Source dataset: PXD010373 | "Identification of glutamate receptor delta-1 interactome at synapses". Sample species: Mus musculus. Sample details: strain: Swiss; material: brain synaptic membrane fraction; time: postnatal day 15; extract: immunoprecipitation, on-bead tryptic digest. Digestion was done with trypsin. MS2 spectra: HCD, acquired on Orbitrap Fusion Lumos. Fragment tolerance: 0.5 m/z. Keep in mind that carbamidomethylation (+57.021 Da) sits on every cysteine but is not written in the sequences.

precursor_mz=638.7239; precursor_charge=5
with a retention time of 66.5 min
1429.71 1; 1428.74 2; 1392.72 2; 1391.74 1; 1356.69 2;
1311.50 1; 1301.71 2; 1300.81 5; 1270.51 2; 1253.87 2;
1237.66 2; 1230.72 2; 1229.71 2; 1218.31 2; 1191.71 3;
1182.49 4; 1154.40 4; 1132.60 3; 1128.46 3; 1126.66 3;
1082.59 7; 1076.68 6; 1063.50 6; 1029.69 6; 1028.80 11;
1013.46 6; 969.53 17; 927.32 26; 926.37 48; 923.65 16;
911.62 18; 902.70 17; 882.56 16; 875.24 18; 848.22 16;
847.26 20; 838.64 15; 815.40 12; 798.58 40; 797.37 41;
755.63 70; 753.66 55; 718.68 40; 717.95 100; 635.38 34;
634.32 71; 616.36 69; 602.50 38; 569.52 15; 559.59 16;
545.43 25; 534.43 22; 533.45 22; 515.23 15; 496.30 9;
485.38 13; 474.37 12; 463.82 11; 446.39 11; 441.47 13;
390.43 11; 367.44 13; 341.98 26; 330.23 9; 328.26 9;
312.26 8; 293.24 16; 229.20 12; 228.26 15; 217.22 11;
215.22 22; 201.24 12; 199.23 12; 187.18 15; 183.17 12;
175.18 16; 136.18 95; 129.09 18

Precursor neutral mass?
3188.583 Da, which is the difference m/z − 1.00728 multiplied by 5.

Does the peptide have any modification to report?
No, nothing to report.

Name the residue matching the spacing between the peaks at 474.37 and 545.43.
The residue matching the gap of 71.06 is alanine (A), residue mass 71.04.

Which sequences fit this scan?
RSDSSTYELDTIQQHQAFLSSLHASVLR, 99%

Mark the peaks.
{"129.09": "a(1)", "136.18": "immonium Y", "175.18": "y(1)", "446.39": "b(4)", "463.82": "b(8)++", "474.37": "y(4)", "485.38": "y(9)++", "515.23": "b(5)-H2O", "533.45": "b(5)", "545.43": "y(5)", "616.36": "b(6)-H2O", "634.32": "b(6)", "717.95": "y(19)+++", "755.63": "y(20)+++", "797.37": "b(7)", "838.64": "y(15)-H2O++", "882.56": "y(8)", "902.70": "y(16)-H2O++", "911.62": "y(16)++", "926.37": "b(8)", "927.32": "b(8) iso1", "969.53": "y(9)", "1082.59": "y(10)", "1126.66": "a(10)", "1132.60": "y(20)++", "1229.71": "y(11)", "1230.72": "y(11) iso1", "1300.81": "y(12)", "1301.71": "y(12) iso1", "1428.74": "y(13)", "1429.71": "y(13) iso1"}

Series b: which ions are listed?
b4, b5, b6, b7 and b8.

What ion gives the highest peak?
Ion y(19)+++ is the peak at m/z 717.95: the last 19 residues (DTIQQHQAFLSSLHASVLR), charge 3+.